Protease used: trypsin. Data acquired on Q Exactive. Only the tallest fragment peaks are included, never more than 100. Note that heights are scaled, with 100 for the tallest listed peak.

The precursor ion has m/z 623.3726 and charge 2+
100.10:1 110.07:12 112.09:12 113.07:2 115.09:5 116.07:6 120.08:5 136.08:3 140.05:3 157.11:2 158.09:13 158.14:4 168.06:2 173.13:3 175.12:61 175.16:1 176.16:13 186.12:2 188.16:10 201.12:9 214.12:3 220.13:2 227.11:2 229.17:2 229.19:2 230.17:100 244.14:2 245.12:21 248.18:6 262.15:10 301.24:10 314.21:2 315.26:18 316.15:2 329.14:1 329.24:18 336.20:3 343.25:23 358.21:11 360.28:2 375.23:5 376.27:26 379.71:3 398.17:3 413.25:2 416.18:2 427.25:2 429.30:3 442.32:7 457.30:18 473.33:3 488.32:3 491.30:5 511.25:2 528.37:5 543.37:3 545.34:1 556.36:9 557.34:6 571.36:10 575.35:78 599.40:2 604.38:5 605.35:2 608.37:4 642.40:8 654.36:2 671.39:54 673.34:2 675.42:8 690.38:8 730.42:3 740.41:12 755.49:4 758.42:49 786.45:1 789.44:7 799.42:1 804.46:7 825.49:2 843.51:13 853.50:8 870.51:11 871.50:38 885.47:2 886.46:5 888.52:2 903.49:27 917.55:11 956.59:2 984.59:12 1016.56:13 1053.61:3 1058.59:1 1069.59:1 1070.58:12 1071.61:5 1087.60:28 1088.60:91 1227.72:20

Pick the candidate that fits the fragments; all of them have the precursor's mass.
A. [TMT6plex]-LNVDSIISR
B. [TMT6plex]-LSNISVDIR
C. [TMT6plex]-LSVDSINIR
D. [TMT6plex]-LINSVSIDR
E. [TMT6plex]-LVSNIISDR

A
Series b and y, matched ions: 15 for A, 5 for B, 4 for C, 6 for D and 6 for E.

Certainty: 0.99
Marked peaks:
ion	m/z
imm(R-NH3)	112.09
y1-H2O	157.11
y1-NH3	158.09
int SI-CO	173.13
y1	175.12
int NV-CO	186.12
int SI	201.12
int NV	214.12
cleaved tag	230.17
y2-H2O	244.14
y2-NH3	245.12
y2	262.15
int SII	314.21
a1	315.26
int DSI	316.15
int NVD	329.14
b1	343.25
y3-NH3	358.21
y3	375.23
int NVDS	416.18
a2	429.30
b2	457.30
y4	488.32
a3	528.37
b3	556.36
y5-H2O	557.34
y5	575.35
b4-NH3	654.36
b4	671.39
y6-NH3	673.34
y6	690.38
a5	730.42
b5-H2O	740.41
b5	758.42
y7	789.44
a6	843.51
b6-H2O	853.50
b6	871.50
y8-H2O	885.47
y8-NH3	886.46
y8	903.49
a7	956.59
b7	984.59
b8-H2O	1053.61